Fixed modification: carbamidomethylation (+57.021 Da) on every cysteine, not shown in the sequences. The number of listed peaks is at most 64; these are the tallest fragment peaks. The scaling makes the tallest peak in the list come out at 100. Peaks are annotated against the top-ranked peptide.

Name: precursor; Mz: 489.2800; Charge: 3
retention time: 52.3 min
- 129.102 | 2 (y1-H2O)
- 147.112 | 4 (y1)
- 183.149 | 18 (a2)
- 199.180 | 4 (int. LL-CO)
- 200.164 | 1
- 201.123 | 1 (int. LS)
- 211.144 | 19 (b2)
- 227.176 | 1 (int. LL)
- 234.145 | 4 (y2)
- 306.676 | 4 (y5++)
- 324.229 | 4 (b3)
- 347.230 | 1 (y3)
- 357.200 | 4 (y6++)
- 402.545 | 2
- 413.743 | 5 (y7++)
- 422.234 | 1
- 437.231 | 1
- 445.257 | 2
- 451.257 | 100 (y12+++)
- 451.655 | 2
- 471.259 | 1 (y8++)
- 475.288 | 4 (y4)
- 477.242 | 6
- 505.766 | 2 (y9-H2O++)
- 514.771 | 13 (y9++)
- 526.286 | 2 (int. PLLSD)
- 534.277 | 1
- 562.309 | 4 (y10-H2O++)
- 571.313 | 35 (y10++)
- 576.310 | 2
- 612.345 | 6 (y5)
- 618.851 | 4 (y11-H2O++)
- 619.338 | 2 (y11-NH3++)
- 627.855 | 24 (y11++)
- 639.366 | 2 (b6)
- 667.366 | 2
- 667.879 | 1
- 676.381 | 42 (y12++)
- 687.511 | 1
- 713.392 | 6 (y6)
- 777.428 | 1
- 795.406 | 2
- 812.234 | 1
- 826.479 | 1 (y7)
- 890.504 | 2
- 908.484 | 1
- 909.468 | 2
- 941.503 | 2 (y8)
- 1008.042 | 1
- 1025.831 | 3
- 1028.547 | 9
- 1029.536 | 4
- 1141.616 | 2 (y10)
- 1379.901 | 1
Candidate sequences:
1) IPLLSDLTHQISK via the M+1 peak, probable, 90%
Elemental formula: C66H113N17O20 | Theoretical neutral mass: 1463.8348 Da | Backbone bonds with an ion: 12 of 12 | Species: Homo sapiens | Neutral mass: 1464.818 Da (M+1 peak)

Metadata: Derived from Homo sapiens. Proteolysis: trypsin. Precursors were fragmented using HCD.